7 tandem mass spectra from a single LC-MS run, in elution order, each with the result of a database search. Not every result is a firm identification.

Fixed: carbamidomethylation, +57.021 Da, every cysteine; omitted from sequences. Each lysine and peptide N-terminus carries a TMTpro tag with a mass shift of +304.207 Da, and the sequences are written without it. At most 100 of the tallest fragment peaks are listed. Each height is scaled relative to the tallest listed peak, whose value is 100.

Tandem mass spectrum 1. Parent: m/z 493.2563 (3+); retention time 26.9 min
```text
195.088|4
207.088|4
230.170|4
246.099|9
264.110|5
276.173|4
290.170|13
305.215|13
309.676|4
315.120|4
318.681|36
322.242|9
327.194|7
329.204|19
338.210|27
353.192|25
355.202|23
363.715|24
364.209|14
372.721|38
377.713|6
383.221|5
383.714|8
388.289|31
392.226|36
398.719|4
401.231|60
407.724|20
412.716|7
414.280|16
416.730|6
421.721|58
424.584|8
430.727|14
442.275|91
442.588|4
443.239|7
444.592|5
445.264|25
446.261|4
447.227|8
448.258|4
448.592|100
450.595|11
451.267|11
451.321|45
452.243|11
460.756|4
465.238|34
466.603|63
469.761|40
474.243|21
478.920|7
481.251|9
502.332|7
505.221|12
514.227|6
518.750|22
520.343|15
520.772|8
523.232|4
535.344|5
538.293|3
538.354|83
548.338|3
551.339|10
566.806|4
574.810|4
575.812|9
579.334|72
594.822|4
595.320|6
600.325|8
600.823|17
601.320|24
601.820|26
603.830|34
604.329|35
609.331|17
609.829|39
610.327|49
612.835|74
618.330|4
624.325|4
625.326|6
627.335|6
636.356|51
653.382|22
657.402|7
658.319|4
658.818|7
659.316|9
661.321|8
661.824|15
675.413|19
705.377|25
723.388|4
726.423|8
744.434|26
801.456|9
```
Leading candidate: HHGS[+79.9663]HSK
Confidence: 0.99
Not ruled out: -
Modifications: phosphorylation on S4
Molecular formula: C48[13C]14H99N16[15N]4O19P
Monoisotopic mass: 1476.7484 Da
Share of listed intensity explained: 46%
Protein: RNA-binding protein, putative (PF3D7_1110400, Q8IIQ7)
Matched peaks: {"y1 +K": 451.321, "y2 +S": 538.354, "y3 +H": 675.413, "y3++": 338.210, "y6++ +HGS[+79.9663]": 518.750, "b1 +H": 442.275, "b2 +H": 579.334, "b2++": 290.170, "b3 +G": 636.356, "b3++": 318.681, "b6++ +S[+79.9663]HS": 514.227, "y2-H2O": 520.343, "y3-H2O": 657.402, "y3-H2O++": 329.204, "y4-H3PO4": 744.434, "y4-H3PO4++": 372.721, "y5-H3PO4": 801.456, "y5-H3PO4++": 401.231, "y6-H3PO4++": 469.761, "b3-H2O++": 309.676, "b4-H3PO4": 705.377, "b4-H3PO4++": 353.192, "b5-H3PO4++": 421.721, "b6-H3PO4++": 465.238, "b6-H2O++": 505.221, "a1": 414.280, "a2": 551.339, "internal-HG": 195.088, "intact tag": 305.215}

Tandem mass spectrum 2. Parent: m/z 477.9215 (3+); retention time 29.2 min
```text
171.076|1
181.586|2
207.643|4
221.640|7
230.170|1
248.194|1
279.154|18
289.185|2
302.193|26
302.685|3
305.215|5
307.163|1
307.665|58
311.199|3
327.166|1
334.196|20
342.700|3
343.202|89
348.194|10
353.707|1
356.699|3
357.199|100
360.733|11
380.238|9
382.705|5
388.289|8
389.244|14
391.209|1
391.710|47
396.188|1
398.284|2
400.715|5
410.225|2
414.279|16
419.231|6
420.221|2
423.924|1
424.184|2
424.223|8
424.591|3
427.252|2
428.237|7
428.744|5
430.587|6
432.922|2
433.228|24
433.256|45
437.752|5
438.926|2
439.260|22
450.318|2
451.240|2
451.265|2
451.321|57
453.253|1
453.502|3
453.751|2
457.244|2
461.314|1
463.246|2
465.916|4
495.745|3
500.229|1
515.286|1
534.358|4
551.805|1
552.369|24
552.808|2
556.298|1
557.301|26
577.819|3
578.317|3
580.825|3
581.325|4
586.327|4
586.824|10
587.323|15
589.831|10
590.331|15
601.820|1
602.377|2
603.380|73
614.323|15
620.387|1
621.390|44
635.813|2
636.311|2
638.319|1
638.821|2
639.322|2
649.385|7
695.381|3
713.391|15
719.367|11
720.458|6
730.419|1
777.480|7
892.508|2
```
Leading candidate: HDGVS[+79.9663]TK
Confidence: 0.98
Not ruled out: -
Modifications: phosphorylation on S5
Molecular formula: C46[13C]14H101N12[15N]4O21P
Monoisotopic mass: 1430.7416 Da
Share of listed intensity explained: 50%
Protein: Protein transport protein SEC7, putative (PF3D7_1442900, Q8IL42)
Matched peaks: {"y1 +K": 451.321, "y2 +T": 552.369, "y3 +S[+79.9663]": 719.367, "y6++ +DGV": 495.745, "b1++ +H": 221.640, "b2 +D": 557.301, "b2++": 279.154, "b3 +G": 614.323, "b3++": 307.665, "b4 +V": 713.391, "b4++": 357.199, "y2-H2O": 534.358, "y3-H3PO4": 621.390, "y3-H3PO4++": 311.199, "y4-H3PO4": 720.458, "y4-H3PO4++": 360.733, "y4-H2O++": 400.715, "y5-H3PO4": 777.480, "y5-H3PO4++": 389.244, "y6-H3PO4": 892.508, "b4-H2O": 695.381, "b4-H2O++": 348.194, "b5-H3PO4++": 391.710, "a1": 414.279, "a3": 586.327, "intact tag": 305.215}

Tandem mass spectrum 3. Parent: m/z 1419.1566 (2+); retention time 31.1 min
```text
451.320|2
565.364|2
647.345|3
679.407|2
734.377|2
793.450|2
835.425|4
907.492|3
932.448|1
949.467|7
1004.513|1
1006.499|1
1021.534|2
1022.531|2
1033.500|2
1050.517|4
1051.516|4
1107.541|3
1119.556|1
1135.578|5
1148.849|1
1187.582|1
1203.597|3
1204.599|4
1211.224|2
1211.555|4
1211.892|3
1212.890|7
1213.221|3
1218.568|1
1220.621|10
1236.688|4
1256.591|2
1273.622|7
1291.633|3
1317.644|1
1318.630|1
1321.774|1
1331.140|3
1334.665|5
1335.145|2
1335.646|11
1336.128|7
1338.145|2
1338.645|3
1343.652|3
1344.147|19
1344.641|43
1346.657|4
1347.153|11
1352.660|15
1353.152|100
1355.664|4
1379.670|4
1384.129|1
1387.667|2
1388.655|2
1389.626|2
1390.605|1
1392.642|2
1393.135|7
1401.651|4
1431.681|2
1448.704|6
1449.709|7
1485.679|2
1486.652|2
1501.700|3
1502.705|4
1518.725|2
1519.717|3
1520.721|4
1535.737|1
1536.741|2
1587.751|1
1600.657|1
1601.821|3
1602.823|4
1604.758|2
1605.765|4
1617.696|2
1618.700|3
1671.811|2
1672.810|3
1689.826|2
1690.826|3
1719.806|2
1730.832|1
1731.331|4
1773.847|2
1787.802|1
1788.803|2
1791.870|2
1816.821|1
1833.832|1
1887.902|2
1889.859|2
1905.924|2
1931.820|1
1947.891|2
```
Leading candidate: NNNSTNTGINNSS[+79.9663]NNNNNNK
Confidence: 0.98
Not ruled out: -
Modifications: phosphorylation on S13
Molecular formula: C95[13C]14H180N35[15N]4O47P
Monoisotopic mass: 2836.2982 Da
Share of listed intensity explained: 26%
Protein: PRE-binding protein (PF3D7_1011800, Q8IJS7)
Matched peaks: {"y1 +K": 451.320, "y2 +N": 565.364, "y3 +N": 679.407, "y4 +N": 793.450, "y5 +N": 907.492, "y6 +N": 1021.534, "y7 +N": 1135.578, "y11": 1617.696, "y13 +GI": 1787.802, "b3 +NNN": 647.345, "b4 +S": 734.377, "b5 +T": 835.425, "b6 +N": 949.467, "b7 +T": 1050.517, "b8 +G": 1107.541, "b9 +I": 1220.621, "b10 +N": 1334.665, "b11 +N": 1448.704, "b12 +S": 1535.737, "y6-NH3": 1004.513, "y8-H3PO4": 1204.599, "y9-H3PO4": 1291.633, "y11-H3PO4": 1519.717, "y11-NH3": 1600.657, "y13-H3PO4": 1689.826, "b6-NH3": 932.448, "b9-NH3": 1203.597, "b10-NH3": 1317.644, "b11-NH3": 1431.681, "b12-NH3": 1518.725, "b13-H3PO4": 1604.758, "y6 13C": 1022.531, "b7 13C": 1051.516, "b11 13C": 1449.709, "y11-H3PO4 13C": 1520.721, "b12 13C": 1536.741, "y11 13C": 1618.700, "y13-H3PO4 13C": 1690.826, "y13 13C": 1788.803}

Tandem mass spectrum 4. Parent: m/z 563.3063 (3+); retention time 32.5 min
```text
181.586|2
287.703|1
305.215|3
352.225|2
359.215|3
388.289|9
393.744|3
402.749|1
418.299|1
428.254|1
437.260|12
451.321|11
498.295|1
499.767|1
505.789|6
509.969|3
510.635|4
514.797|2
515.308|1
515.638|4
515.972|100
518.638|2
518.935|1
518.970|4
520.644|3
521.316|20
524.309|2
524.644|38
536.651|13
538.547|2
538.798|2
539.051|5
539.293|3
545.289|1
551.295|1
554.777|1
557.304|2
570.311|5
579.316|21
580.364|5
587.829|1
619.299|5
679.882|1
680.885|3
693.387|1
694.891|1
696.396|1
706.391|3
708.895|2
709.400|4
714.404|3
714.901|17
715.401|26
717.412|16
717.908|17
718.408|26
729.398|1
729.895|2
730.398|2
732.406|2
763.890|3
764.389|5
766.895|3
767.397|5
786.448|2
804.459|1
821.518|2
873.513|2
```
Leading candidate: IRET[+79.9663]SHEK
Confidence: 0.65
Not ruled out: IRETS[+79.9663]HEK (0.35)
Protein: Uncharacterized protein (PF3D7_1006700, Q8IJX4)
Matched peaks under the best match: {"y1 +K": 451.321, "y2 +E": 580.364, "y3++ +H": 359.215, "y4 +S": 804.459, "b1 +I": 418.299, "b2++ +R": 287.703, "b3++ +E": 352.225, "b6++ +T[+79.9663]SH": 554.777, "b7++ +E": 619.299, "y4-H2O": 786.448, "b4-H3PO4++": 393.744, "b5-H3PO4": 873.513, "b5-H3PO4++": 437.260, "b6-H3PO4++": 505.789, "b7-H3PO4++": 570.311, "precursor-H2O+++": 557.304, "intact tag": 305.215}

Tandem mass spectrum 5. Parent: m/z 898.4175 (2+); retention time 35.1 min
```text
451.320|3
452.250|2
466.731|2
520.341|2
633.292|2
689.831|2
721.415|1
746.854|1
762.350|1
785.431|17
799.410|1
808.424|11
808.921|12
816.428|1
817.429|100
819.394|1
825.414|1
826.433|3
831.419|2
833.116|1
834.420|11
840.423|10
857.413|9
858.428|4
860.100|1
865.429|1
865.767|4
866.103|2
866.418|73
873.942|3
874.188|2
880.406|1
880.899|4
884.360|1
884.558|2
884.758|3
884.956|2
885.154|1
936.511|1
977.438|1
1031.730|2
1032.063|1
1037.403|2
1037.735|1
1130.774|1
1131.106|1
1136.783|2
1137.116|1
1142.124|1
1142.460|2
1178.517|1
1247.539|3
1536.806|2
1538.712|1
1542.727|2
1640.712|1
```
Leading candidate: M[+15.9949]M[+15.9949]YTNSNS[+79.9663]K
Confidence: 0.85
Not ruled out: another sequence or form (0.15)
Modifications: oxidation on M1, oxidation on M2 and phosphorylation on S8
Molecular formula: C59[13C]14H121N14[15N]4O27PS2
Monoisotopic mass: 1794.8179 Da
Share of listed intensity explained: 27%
Protein: Uncharacterized protein (PF3D7_1308000, C0H5A5)
Matched peaks: {"y1 +K": 451.320, "y4 +SNS[+79.9663]": 819.394, "b1 +M[+15.9949]": 452.250, "b3 +M[+15.9949]Y": 762.350, "b5 +TN": 977.438, "b7 +SN": 1178.517, "y2-H3PO4": 520.341, "y4-H3PO4": 721.415, "y6-H3PO4": 936.511, "b8-H3PO4": 1247.539, "precursor-CH4SO++": 866.418}

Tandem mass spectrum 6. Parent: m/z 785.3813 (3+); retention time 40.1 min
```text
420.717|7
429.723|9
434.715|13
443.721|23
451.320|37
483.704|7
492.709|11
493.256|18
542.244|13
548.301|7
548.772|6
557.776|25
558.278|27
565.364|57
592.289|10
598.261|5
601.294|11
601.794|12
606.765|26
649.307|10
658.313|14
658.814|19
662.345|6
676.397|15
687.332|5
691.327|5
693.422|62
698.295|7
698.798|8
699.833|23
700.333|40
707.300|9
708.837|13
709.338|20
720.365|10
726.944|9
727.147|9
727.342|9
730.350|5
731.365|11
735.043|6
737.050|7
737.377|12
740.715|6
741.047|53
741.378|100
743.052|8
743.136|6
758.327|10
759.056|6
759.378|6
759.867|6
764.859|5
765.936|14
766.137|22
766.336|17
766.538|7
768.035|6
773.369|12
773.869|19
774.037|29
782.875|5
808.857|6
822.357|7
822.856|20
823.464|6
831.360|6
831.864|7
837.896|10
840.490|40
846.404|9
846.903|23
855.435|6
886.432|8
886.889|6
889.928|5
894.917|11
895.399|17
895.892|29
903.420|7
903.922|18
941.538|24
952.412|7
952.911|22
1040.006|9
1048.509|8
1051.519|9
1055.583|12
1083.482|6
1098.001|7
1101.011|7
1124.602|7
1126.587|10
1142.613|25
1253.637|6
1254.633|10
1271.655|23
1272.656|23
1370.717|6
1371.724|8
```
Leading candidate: SSSNS[+79.9663]HVESNTFQNK
Confidence: 0.70
Not ruled out: S[+79.9663]SSNSHVESNTFQNK (0.15); SSS[+79.9663]NSHVESNTFQNK (0.05); SS[+79.9663]SNSHVESNTFQNK (0.05)
Protein: Uncharacterized protein (PF3D7_1353100, Q8IDG9)
Matched peaks under the best match: {"y1 +K": 451.320, "y2 +N": 565.364, "y3 +Q": 693.422, "y4 +F": 840.490, "y5 +T": 941.538, "y6 +N": 1055.583, "y7 +S": 1142.613, "y8 +E": 1271.655, "y9 +V": 1370.717, "y11++ +S[+79.9663]H": 837.896, "y12++ +N": 894.917, "b6++": 492.709, "b7 +V": 1083.482, "b7++": 542.244, "b8++ +E": 606.765, "b10++ +SN": 707.300, "b12++ +TF": 831.360, "b14++ +QN": 952.412, "y3-NH3": 676.397, "y4-NH3": 823.464, "y7-H2O": 1124.602, "y8-H2O": 1253.637, "y8-NH3": 1254.633, "b3-H2O": 548.301, "b4-H2O": 662.345, "b6-H3PO4": 886.432, "b6-H3PO4++": 443.721, "b6-H2O++": 483.704, "b7-H3PO4++": 493.256, "b8-H3PO4++": 557.776, "b9-H3PO4++": 601.294, "b10-H3PO4++": 658.313, "b10-H2O++": 698.295, "b11-H3PO4++": 708.837, "b12-H2O++": 822.357, "b13-H3PO4++": 846.404, "b14-H3PO4++": 903.420, "b8-H3PO4++ 13C": 558.278, "b9-H3PO4++ 13C": 601.794, "b10-H3PO4++ 13C": 658.814, "b10-H2O++ 13C": 698.798, "b11-H3PO4++ 13C": 709.338, "b12++ 13C": 831.864, "y8 13C": 1272.656, "y9 13C": 1371.724}

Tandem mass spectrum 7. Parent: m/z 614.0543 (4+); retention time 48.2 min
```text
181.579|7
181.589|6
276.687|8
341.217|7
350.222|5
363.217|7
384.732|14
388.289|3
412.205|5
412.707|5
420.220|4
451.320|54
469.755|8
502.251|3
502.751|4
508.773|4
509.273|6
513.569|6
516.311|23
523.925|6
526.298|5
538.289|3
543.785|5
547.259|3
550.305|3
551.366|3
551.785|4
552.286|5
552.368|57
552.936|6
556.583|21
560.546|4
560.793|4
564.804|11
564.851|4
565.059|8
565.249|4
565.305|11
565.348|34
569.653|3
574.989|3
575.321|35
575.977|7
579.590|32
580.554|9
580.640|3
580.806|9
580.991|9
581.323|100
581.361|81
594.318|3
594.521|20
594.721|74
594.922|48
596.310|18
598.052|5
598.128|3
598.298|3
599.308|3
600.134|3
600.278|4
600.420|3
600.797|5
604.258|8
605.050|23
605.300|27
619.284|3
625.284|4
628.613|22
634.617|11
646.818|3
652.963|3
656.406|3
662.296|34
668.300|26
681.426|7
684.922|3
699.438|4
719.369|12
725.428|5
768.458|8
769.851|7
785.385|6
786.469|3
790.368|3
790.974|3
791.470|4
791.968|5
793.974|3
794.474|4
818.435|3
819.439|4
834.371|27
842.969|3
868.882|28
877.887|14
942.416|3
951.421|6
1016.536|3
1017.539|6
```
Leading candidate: EHIRSNSS[+79.9663]NEESFTK
Confidence: 0.70
Not ruled out: EHIRSNS[+79.9663]SNEESFTK (0.20); EHIRS[+79.9663]NSSNEESFTK (0.10)
Protein: Serine/threonine-protein phosphatase (PF3D7_1018200, C6S3C9)
Matched peaks under the best match: {"y1 +K": 451.320, "y2 +T": 552.368, "y2++": 276.687, "y3 +F": 699.438, "y3++": 350.222, "y4 +S": 786.469, "b7++": 564.804, "b10++ +S[+79.9663]NE": 769.851, "b10+++": 513.569, "b11++ +E": 834.371, "b11+++": 556.583, "b12++ +S": 877.887, "b13++ +F": 951.421, "b13+++": 634.617, "b14+++ +T": 668.300, "y3-H2O": 681.426, "y3-H2O++": 341.217, "y4-H2O": 768.458, "y4-H2O++": 384.732, "b11-H3PO4++": 785.385, "b12-H2O++": 868.882, "b13-H2O++": 942.416, "a3": 656.406}

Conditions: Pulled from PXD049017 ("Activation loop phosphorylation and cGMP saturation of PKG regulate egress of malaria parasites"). This one is from Plasmodium falciparum 3D7. Saponin-lysed schizonts, urea extraction, LysC/trypsin digestion, TMTpro 18-plex labelling, SMOAC (TiO2 and Fe-NTA) phosphopeptide enrichment, high-pH reversed-phase fractionation; nanoLC on 50 cm EASY-Spray column, Orbitrap DDA with HCD MS2 and SPS MS3. Experimental condition: strain: 3D7; material: schizonts; treatment: compound 2 for 2 h then washout for 15 min; extract: phosphopeptides (SMOAC TiO2 and Fe-NTA), high pH reversed-phase fraction; tmt mix: PKG-GFP control, pkg T695A and pkg T695E lines (rapamycin treated), 3 biological x 2 technical replicates; fraction: 4. Cleavage enzyme: trypsin. Instrument: Orbitrap Eclipse; fragmentation: CID.